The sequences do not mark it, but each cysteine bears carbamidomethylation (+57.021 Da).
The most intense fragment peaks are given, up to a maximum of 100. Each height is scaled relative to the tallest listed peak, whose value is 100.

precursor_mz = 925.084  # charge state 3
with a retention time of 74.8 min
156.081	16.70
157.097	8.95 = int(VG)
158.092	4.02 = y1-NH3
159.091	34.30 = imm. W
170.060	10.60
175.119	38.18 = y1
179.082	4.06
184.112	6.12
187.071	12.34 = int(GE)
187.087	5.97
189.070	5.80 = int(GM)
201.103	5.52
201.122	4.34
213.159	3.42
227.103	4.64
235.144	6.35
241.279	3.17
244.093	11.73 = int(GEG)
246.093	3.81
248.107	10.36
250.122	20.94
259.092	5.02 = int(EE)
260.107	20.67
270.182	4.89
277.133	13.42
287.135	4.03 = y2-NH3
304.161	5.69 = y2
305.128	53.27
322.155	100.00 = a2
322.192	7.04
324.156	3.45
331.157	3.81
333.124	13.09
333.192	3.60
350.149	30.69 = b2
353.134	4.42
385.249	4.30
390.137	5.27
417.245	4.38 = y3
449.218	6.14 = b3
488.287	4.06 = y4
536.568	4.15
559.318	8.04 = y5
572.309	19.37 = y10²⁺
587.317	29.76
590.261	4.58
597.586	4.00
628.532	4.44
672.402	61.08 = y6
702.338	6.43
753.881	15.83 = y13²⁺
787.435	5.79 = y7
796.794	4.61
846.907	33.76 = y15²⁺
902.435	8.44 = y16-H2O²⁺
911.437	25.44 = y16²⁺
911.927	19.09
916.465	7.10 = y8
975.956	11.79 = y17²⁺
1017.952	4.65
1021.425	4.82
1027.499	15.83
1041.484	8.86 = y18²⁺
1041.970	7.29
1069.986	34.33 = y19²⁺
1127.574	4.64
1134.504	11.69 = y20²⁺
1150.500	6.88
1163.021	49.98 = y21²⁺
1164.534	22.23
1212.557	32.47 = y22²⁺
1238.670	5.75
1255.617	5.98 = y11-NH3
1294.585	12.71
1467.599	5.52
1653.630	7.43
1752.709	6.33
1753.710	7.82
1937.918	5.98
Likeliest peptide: WYVGEGMEEGEFSEAREDLAALER
Reliability: 0.99
Alternative assignments: none
Chemical formula: C120H177N31O43S | Calculated mass: 2772.2337 Da | Matched intensity: 58% | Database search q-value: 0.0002 | Protein: Tubulin alpha chain (MMYC01_202295, A0A175W8P0) | Location: 407-430 | Taxon: Madurella mycetomatis

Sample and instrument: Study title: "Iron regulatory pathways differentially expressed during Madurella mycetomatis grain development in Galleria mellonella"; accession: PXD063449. The sample was prepared from Madurella mycetomatis. Conditions of this sample: strain: MM55; material: mycelia; treatment: iron limitation; time: 7 days; medium: iron-deplete yeast nitrogen base with glucose and glutamine, pH 6.5; extract: SDS lysate, FASP tryptic digest. Digest: trypsin. Run on Q Exactive, fragmented with HCD.